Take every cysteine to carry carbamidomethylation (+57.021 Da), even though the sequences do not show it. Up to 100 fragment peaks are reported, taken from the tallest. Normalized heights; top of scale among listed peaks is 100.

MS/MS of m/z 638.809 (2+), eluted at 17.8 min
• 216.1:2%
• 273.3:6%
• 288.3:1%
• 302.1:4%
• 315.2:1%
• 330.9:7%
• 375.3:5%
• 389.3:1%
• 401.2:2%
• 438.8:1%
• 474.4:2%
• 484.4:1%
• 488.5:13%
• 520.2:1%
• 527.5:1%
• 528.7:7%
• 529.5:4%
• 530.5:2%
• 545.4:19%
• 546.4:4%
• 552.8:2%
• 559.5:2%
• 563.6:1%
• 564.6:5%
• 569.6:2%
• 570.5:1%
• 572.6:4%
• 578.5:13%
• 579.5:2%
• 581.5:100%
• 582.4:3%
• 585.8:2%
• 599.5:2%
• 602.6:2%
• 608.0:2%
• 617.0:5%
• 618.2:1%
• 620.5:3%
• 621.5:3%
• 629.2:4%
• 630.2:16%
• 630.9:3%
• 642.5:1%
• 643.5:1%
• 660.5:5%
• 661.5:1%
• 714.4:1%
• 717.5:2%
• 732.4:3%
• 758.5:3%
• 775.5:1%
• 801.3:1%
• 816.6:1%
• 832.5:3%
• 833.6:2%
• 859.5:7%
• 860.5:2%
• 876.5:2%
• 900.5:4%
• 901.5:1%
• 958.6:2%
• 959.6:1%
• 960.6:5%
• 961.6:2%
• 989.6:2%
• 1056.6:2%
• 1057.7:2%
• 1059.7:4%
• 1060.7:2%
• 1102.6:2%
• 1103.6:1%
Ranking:
1) DGEVTDDTRIR (confidence 99%)
Chemical formula: C50H85N17O22
Calculated mass: 1275.6055 Da
Share of listed intensity explained: 57%
Taxon: Bacillus subtilis
Neutral mass: 1275.603 Da
Assigned peaks:
ion	m/z
b3	302.1
y5²⁺	330.9
y8²⁺	488.5
y4	545.4
y4 isotope	546.4
y10²⁺	581.5
precursor-H2O²⁺	630.2
y5	660.5
y5 isotope	661.5
b7	732.4
y6-NH3	758.5
y7-NH3	859.5
y7-NH3 isotope	860.5
y8-NH3	958.6
y8-NH3 isotope	959.6
b10	1102.6
b10 isotope	1103.6

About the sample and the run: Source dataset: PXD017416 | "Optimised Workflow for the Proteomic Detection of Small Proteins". The sample material stems from Bacillus subtilis subsp. subtilis str. 168. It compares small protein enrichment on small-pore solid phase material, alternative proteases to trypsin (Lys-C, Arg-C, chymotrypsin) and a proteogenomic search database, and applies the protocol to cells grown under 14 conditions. Recorded for this sample: strain: 168 trp+; material: cells (intracellular proteins); extract: Lys-C digest; method: LTQ Orbitrap Elite, CID. Digestion protease: trypsin. Fragmentation mode: CID. Expect fragment mass errors of up to 0.5 m/z.